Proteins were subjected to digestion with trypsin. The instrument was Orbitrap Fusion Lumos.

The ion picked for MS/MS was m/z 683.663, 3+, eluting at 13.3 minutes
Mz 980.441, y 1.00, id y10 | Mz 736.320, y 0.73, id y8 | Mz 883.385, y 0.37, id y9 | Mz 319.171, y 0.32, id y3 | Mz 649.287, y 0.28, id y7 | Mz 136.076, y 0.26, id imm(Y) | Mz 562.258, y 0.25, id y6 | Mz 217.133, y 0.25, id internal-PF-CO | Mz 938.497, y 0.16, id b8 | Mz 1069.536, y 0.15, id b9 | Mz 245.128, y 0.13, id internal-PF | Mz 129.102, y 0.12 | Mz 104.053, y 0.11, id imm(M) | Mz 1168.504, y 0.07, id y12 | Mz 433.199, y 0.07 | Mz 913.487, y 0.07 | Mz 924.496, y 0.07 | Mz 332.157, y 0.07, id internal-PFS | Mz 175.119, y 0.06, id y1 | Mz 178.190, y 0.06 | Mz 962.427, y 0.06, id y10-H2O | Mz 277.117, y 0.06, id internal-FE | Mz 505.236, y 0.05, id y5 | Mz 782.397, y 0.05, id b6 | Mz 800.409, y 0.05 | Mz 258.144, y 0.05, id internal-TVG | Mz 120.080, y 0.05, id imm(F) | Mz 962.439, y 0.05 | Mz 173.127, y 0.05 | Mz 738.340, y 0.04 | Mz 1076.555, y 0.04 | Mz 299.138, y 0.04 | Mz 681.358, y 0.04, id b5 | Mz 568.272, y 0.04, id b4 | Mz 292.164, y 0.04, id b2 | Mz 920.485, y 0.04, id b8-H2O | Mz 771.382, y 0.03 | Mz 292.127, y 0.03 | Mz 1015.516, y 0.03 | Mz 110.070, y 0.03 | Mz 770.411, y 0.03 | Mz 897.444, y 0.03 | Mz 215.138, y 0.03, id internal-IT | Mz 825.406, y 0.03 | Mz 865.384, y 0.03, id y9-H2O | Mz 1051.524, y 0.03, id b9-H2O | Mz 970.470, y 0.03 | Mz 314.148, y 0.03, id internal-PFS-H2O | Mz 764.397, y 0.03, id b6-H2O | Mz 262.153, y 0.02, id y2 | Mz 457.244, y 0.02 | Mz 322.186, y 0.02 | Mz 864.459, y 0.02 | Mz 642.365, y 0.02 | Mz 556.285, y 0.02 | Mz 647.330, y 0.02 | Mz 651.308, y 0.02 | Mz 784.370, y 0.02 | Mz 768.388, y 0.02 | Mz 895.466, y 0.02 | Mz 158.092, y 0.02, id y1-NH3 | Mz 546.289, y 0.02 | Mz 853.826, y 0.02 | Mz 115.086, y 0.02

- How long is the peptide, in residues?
  The peptide has 19 residues.

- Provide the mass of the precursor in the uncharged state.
  By the relation M = (m/z − 1.00728) × 3, M is 2047.967 Da.

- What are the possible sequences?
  {"YKFEITVGMPFSSGADGSR": "98%"}

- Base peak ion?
  m/z 980.441, ion y10, the last 10 residues (PFSSGADGSR), charge 1+.

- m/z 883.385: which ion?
  The signal at m/z 883.385 is annotated y9: the last 9 residues (FSSGADGSR), charge 1+.

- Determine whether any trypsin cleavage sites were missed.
  Yes; the enzyme missed 1, after K2.